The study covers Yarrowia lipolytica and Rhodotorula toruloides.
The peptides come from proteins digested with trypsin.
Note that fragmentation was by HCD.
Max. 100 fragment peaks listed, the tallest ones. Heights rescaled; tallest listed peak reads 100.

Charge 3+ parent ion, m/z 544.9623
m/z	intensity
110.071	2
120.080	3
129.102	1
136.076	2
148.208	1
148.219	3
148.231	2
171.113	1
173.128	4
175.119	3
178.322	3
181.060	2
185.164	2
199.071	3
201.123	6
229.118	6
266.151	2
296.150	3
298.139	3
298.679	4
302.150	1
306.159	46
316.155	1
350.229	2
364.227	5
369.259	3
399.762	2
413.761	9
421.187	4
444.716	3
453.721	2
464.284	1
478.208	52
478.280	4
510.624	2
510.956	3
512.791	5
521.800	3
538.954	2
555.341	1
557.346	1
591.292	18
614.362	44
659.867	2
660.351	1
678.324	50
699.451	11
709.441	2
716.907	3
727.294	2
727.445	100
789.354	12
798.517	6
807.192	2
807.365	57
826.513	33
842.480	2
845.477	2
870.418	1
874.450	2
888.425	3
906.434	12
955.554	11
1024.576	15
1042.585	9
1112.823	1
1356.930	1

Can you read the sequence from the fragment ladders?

The precursor ion at m/z 544.9623 carries charge 3+, so its neutral mass is 1631.865 Da.

Starting from water plus a proton (19.018), the y series reads from the C-terminus:
y1 175.119: +156.101 = R
y2 306.159: +131.040 = M
y3 421.187: +115.028 = D
y4 478.208: +57.021 = G
y5 591.292: +113.084 = L/I
y6 678.324: +87.032 = S
y7 807.365: +129.041 = E
y8 906.434: +99.069 = V
Last y ion to whole peptide (MH+): 726.44 = an unassigned stretch

b series (read from the N-terminus; start 1.007, a proton):
b(n) 369.259: +368.252 = an unassigned stretch
b(n) 557.346: +188.087 = a mass that would fit S + T
b(n) 614.362: +57.016 = G
b(n) 727.445: +113.083 = L/I
b(n) 826.513: +99.068 = V
b(n) 955.554: +129.041 = E
b(n) 1042.585: +87.031 = S

Reading, N- to C-terminus: (368.252 Da)(188.087 Da)GLVESLGDMR (unresolved stretches are given as masses). Leu and Ile weigh the same, so both are written L.

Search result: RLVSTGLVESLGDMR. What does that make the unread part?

368.252 Da is RLV, whose residues add up to 368.254.
188.087 Da is ST, whose residues add up to 188.080.
Peptide mass: 1631.866 Da (calculated).

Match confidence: 0.99
Assignments: 171.113 (int. GL) | 173.128 (int. SL-28) | 175.119 (y(1)) | 201.123 (int. SL) | 229.118 (int. VE) | 296.150 (y(5)^2) | 298.679 (b(6)-18^2) | 306.159 (y(2)) | 364.227 (b(7)^2) | 369.259 (b(3)) | 413.761 (b(8)^2) | 421.187 (y(3)) | 444.716 (y(8)-18^2) | 453.721 (y(8)^2) | 478.208 (y(4)) | 478.280 (b(9)^2) | 512.791 (b(10)-18^2) | 521.800 (b(10)^2) | 538.954 (precursor-18^3) | 557.346 (b(5)) | 591.292 (y(5)) | 614.362 (b(6)) | 678.324 (y(6)) | 699.451 (a(7)) | 709.441 (b(7)-18) | 727.445 (b(7)) | 789.354 (y(7)-18) | 798.517 (a(8)) | 807.365 (y(7)) | 826.513 (b(8)) | 888.425 (y(8)-18) | 906.434 (y(8)) | 955.554 (b(9)) | 1024.576 (b(10)-18) | 1042.585 (b(10))